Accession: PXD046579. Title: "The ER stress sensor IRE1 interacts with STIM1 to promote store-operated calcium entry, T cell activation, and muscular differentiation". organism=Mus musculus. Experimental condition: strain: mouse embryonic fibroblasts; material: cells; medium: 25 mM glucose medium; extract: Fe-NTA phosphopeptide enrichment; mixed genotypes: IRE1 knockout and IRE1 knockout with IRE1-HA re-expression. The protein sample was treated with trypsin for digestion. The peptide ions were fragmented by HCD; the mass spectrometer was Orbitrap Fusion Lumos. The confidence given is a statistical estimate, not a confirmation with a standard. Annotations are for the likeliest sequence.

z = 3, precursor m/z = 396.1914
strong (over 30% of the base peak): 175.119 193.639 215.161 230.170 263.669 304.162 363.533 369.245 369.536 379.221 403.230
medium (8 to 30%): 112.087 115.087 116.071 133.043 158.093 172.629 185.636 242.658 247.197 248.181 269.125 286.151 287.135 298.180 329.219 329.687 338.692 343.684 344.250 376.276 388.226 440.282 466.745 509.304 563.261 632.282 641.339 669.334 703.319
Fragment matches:
ion	m/z
y1 +R	175.119
y2 +E	304.162
y3 +V	403.230
y4 +C(cam)	563.261
b1²⁺ +(tmt)-R	193.639
y1-NH3	158.093
y2-H2O	286.151
y2-NH3	287.135
y5-H3PO4	632.282
y6-H3PO4	703.319
b2-NH3	440.282
b3-H3PO4²⁺	263.669
b4-H3PO4²⁺	343.684
p-H3PO4³⁺	363.533
imm(R-NH3)	112.087
imm(C(cam))	133.043
intact tag	230.170
Ranking:
1. (tmt)-RAS(ph)C(cam)VER - 99%
Error: -0.4 ppm | Bonds covered: 5 of 6 | Protein: Cordon-bleu protein-like 1 (Cobll1, Q3UMF0) | Location: 357-363 | Observed mass: 1185.552 Da